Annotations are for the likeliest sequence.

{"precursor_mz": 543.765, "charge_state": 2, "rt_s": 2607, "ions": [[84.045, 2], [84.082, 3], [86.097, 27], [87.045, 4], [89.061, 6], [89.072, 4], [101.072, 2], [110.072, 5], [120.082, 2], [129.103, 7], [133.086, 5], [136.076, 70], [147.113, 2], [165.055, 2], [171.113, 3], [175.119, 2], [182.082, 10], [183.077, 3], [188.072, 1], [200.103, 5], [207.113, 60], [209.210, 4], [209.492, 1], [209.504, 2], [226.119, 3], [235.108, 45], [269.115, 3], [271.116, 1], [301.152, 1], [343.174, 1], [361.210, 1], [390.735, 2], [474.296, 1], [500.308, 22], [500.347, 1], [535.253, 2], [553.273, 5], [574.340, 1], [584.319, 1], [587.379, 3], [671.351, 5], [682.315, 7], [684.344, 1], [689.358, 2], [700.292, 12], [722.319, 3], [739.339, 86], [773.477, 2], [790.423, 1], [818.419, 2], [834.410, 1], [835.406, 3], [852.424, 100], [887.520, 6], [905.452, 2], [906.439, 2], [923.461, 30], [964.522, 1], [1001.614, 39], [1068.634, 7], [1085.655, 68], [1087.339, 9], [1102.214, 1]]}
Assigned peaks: 182.082: y1, 269.115: y2, 553.273: y4, 682.315: y5, 739.339: y6, 852.424: y7, 923.461: y8, 235.108: b2, 818.419: b7, 905.452: b8, 722.319: y6-NH3, 834.410: y7-H2O, 906.439: y8-NH3, 207.113: a2, 790.423: a7, 535.253: precursor-NH3(2+), 171.113: internal LG, 343.174: internal GER, 84.045: imm(E-H2O), 86.097: imm(L/I), 101.072: imm(Q), 136.076: imm(Y)
Call: YALGERQSY (prob. 0.99)
Modifications: none | Chemical formula: C48H71N13O16 | Calculated monoisotopic mass: 1085.5142 Da | Bonds covered: 7 of 8 | From protein: Leukotriene A-4 hydrolase (LTA4H, P09960) | Protein positions: 74-82 | Organism: Homo sapiens | Order not fixed by the main ion series: R6-Q7
Probably mixed in: AQNSVIIVDK (2+, m/z 543.81): 147.113: y1, 200.103: b2, 361.210: y3, 474.296: y4, 587.379: y5, 773.477: y7, 887.520: y8

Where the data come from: Species of origin: Homo sapiens. Sample conditions: material: lung tumor tissue; clinical group: non-small cell lung carcinoma; extract: MHC class I immunoprecipitation (W6/32), eluted peptides. Enzyme: none (no digestion step). The instrument used was orbitrap.